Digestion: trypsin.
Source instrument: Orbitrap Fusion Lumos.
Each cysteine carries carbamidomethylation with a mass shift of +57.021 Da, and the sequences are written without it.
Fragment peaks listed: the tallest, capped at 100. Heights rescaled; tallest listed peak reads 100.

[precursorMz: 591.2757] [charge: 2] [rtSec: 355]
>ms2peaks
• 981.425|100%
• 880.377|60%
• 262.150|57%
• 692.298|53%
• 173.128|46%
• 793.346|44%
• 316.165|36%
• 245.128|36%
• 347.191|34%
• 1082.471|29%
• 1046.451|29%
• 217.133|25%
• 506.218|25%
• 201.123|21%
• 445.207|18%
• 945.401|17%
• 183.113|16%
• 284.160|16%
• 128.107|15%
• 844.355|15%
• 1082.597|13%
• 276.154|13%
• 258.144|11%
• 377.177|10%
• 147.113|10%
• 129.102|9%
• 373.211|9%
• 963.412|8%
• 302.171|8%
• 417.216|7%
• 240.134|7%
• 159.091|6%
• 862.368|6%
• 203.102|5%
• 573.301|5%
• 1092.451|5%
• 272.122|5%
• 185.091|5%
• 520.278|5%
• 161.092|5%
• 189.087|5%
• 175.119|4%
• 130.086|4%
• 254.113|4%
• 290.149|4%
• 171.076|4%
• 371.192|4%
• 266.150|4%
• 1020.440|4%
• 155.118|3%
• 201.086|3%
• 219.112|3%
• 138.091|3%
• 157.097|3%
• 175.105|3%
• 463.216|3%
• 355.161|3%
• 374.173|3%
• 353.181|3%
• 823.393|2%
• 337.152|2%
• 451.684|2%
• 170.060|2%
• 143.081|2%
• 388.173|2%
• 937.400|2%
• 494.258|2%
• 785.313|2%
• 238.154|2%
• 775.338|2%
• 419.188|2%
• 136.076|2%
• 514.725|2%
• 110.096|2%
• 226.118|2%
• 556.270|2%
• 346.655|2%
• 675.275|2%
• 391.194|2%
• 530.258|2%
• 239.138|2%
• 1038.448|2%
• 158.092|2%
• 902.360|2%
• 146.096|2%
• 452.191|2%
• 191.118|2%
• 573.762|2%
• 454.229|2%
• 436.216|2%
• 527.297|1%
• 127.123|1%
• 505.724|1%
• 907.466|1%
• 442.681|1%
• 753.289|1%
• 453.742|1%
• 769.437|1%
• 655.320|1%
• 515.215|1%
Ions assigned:
175.119  y1 +R
262.150  y2 +S
377.177  y3 +D
506.218  y4 +E
692.298  y5 +W
346.655  y5(2+)
793.346  y6 +T
880.377  y7 +S
981.425  y8 +T
1082.471  y9 +T
201.123  b2 +VT
302.171  b3 +T
158.092  y1-NH3
675.275  y5-NH3
775.338  y6-H2O
388.173  y6-H2O(2+)
862.368  y7-H2O
963.412  y8-H2O
183.113  b2-H2O
284.160  b3-H2O
371.192  b4-H2O
173.128  a2
161.092  TS-CO internal
171.076  TS-H2O internal
185.091  TT-H2O internal
189.087  TS internal
203.102  TT internal
159.091  immonium W
Candidate: VTTSTWEDSR
Est. probability: 99%
Next best: n/a
Mods: none
Elemental formula: C49H76N14O20
Error: +0.7 ppm
Intensity explained: 56%
Bonds covered: 9 of 9
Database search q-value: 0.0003
Residues whose order the peaks leave open: none